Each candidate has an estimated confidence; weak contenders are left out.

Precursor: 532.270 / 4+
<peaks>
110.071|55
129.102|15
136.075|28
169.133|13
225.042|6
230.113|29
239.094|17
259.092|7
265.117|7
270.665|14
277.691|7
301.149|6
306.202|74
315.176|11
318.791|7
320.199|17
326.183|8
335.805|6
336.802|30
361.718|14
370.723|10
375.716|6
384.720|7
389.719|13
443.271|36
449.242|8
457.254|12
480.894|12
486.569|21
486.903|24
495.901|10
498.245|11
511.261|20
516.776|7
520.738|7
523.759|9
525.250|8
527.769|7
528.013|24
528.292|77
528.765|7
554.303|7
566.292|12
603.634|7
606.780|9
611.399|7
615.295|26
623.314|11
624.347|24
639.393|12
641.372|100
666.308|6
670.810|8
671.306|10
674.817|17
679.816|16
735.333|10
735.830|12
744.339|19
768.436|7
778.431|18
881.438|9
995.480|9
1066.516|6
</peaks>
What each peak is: [(230.113, "y2 +PN"), (301.149, "y3 +A"), (457.254, "y4 +R"), (528.292, "y5 +A"), (641.372, "y6 +L"), (778.431, "y7 +H"), (389.719, "y7²⁺"), (881.438, "y8 +C"), (995.480, "y9 +N"), (498.245, "y9²⁺"), (1066.516, "y10 +A"), (615.295, "y11²⁺ +Y"), (679.816, "y12²⁺ +E"), (744.339, "y13²⁺ +E"), (315.176, "b3 +GTR"), (443.271, "b4 +K"), (270.665, "b5²⁺ +P"), (639.393, "b6 +V"), (320.199, "b6²⁺"), (768.436, "b7 +E"), (384.720, "b7²⁺"), (449.242, "b8²⁺ +E"), (566.292, "b10²⁺ +YA"), (623.314, "b11²⁺ +N"), (674.817, "b12²⁺ +C"), (495.901, "b13³⁺ +H"), (511.261, "y5-NH3"), (624.347, "y6-NH3"), (525.250, "y10-NH3²⁺"), (606.780, "y11-NH3²⁺"), (670.810, "y12-H2O²⁺"), (671.306, "y12-NH3²⁺"), (735.333, "y13-H2O²⁺"), (735.830, "y13-NH3²⁺"), (375.716, "b7-H2O²⁺"), (666.308, "b12-NH3²⁺"), (611.399, "a6"), (527.769, "parent-H2O⁴⁺"), (528.013, "parent-NH3⁴⁺"), (259.092, "internal EE"), (110.071, "imm H"), (136.075, "imm Y")]
Putative IDs:
1) GTRKPVEEYANCHLARAPN, probability 0.99
Modified residues: none
Elemental formula: C90H144N30O28S
Bonds covered: 15 of 18
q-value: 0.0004
Protein match: Serotransferrin (TF, P02787)
Taxon: Homo sapiens

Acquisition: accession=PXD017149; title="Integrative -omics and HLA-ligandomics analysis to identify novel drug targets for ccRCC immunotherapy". The sample derives from Homo sapiens. Recorded for this sample: material: tumor tissue; clinical group: clear cell renal cell carcinoma; extract: HLA class II peptides (Tü39 and L243 immunoprecipitation). Protease treatment was omitted before the peptides were measured. Spectra were recorded on LTQ Orbitrap using HCD fragmentation.